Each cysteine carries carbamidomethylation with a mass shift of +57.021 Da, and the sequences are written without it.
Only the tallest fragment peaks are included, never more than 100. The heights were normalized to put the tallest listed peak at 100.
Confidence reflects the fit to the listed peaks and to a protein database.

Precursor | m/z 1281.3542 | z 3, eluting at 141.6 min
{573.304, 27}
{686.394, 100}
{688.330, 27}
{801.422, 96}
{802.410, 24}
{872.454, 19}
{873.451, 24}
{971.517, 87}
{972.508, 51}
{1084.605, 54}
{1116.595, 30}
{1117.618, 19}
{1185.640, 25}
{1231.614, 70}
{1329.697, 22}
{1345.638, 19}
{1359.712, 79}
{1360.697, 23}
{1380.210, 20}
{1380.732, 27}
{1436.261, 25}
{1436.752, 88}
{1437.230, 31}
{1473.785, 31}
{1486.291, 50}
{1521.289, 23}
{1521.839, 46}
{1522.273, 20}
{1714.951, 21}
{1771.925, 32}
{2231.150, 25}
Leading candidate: KAMLEDIAVLTGGTVITEDLGLELKDTTIDALGQAAR
Estimated probability: 90%
Mass error: +0.3 ppm
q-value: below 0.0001
Measured neutral mass: 3841.041 Da
Order not fixed by the main ion series: K1-E5, G12-L20, L22-L24, T27-D30, A31-R37
Peaks accounted for: b5 at 573.304, y7 at 686.394, b6 at 688.330, b7 at 801.422, b8 at 872.454, b9 at 971.517, b10 at 1084.605, y11 at 1116.595, b11 at 1185.640, y12 at 1231.614, y13 at 1359.712, y28(2+) at 1436.261, y16 at 1714.951, y17 at 1771.925

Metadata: Biological source: Streptococcus mutans serotype C. Sample details: material: cytoplasmic membrane; medium: Terleckyj defined medium; genotype: srtA deletion. Digestion enzyme: trypsin. Source instrument: Q Exactive HF.